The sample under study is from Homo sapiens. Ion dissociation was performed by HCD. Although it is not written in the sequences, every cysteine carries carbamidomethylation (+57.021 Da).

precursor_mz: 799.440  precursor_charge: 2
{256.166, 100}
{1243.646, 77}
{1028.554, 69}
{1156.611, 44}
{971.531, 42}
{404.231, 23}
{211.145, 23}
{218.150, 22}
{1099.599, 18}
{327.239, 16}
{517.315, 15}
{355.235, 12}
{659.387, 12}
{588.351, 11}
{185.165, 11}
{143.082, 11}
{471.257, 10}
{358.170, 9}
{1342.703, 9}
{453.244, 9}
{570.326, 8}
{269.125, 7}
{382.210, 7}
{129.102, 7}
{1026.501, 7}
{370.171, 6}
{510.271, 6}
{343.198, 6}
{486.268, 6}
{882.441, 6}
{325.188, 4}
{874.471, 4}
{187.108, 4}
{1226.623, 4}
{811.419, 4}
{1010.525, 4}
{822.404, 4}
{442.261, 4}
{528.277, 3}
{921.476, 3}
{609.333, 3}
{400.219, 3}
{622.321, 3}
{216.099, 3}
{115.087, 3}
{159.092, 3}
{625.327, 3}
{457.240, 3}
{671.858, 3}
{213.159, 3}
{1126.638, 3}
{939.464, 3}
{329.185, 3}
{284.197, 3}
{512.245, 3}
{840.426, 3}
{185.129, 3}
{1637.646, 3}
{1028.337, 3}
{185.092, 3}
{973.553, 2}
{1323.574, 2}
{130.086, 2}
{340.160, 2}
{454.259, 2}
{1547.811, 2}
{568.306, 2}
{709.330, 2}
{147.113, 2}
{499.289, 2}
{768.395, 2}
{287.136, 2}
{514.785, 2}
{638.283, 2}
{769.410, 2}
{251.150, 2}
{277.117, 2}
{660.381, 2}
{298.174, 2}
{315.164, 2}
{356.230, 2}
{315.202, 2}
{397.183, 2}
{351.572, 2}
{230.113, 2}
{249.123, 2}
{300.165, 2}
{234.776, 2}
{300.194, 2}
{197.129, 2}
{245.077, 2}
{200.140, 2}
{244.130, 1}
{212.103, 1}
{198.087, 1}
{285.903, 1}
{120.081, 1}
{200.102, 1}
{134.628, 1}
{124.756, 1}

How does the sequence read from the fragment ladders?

At charge 2+, a precursor m/z of 799.440 gives a neutral mass of 1596.865 Da.

We read the y series from the C-terminus, starting from water plus a proton (19.018):
y1 147.113: +128.095 = K
y2 218.150: +71.037 = A
y3 404.231: +186.081 = W
y4 517.315: +113.084 = L/I
y5 588.351: +71.036 = A
y6 659.387: +71.036 = A
y8 874.471: +215.084 = possibly N + T, or Q + S (order not shown)
y9 971.531: +97.060 = P
y10 1028.554: +57.023 = G
y11 1099.599: +71.045 = A
y12 1156.611: +57.012 = G
y13 1243.646: +87.035 = S
y14 1342.703: +99.057 = V
From the end of the y ladder to the whole peptide (MH+): 255.17 = possibly R + V (order not shown)

In the b series, reading runs from the N-terminus and begins at a proton (1.007):
b2 143.082: +142.075 = possibly A + A
b3 256.166: +113.084 = L/I
b4 355.235: +99.069 = V
b5 442.261: +87.026 = S
b6 499.289: +57.028 = G
b7 570.326: +71.037 = A
b? 1010.525: +440.199 = a stretch that the mass alone does not identify

Partial sequence: <gap 142.075>LVSGAGP<gap 215.084>AALWAK. I and L are not distinguished.

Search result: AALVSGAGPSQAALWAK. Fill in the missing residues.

Gap 142.075 -> AA (142.074)
Gap 215.084 -> SQ (215.091)
Its calculated mass is 1596.862 Da, and the precursor gives 1596.865.

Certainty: near certain
Peaks accounted for: 115.09: a2, 129.10: y1-H2O, 130.09: y1-NH3, 143.08: b2, 147.11: y1, 159.09: imm W, 185.09: internal PS, 185.13: internal AL, 185.17: internal LV-CO, 187.11: internal VS, 198.09: internal SQ-H2O, 200.10: internal QA, 200.14: y2-H2O, 213.16: internal LV, 216.10: internal SQ, 218.15: y2, 244.13: internal VSG, 256.17: b3, 269.13: internal SQA-H2O, 284.20: internal ALV, 287.14: internal SQA, 300.19: internal LVS, 315.16: internal VSGA, 327.24: a4, 355.24: b4, 358.17: internal SQAA, 370.17: internal GPSQ, 404.23: y3, 442.26: b5, 486.27: y9++, 499.29: b6, 514.79: y10++, 517.32: y4, 568.31: internal PSQAAL, 570.33: b7, 588.35: y5, 609.33: b8-H2O, 622.32: y13++, 659.39: y6, 671.86: y14++, 874.47: y8, 921.48: b11-H2O, 971.53: y9, 1010.53: b12, 1028.55: y10, 1099.60: y11, 1156.61: y12, 1226.62: y13-NH3, 1243.65: y13, 1342.70: y14